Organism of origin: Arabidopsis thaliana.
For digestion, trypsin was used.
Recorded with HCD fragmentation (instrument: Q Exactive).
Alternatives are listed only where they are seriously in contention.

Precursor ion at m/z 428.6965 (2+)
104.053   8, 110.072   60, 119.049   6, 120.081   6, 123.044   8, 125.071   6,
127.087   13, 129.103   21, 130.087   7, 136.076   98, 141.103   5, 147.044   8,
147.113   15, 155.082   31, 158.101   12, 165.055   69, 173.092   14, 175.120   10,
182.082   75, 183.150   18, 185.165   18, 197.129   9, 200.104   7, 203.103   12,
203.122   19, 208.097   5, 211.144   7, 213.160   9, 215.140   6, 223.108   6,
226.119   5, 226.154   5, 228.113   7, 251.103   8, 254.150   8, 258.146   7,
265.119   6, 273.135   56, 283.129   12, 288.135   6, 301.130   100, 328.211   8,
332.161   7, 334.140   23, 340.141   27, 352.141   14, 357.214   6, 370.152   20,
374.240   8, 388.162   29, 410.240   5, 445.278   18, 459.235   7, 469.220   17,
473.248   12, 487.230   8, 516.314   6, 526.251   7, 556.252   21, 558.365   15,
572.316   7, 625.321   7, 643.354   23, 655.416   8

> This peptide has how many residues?
Residue count: 7.

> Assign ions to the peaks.
y(1) +Y	182.082
y(2) +T	283.129
b(2) +HY	301.130
b(3) +S	388.162
b(4) +V	487.230
y(2)-18	265.119
b(3)-18	370.152
a(2)	273.135
a(4)	459.235
int YS-28	223.108
int YS	251.103
imm. H	110.072
imm. Y	136.076

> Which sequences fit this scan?
HYSVSTY (high)

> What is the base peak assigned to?
Ion b(2) is the peak at m/z 301.130: the first 2 residues (HY), charge 1+.

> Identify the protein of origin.
Cathepsin B-like protease 3 (CATHB3, Q94K85), residues 232 to 238; it is shared, with other genes numbering 2.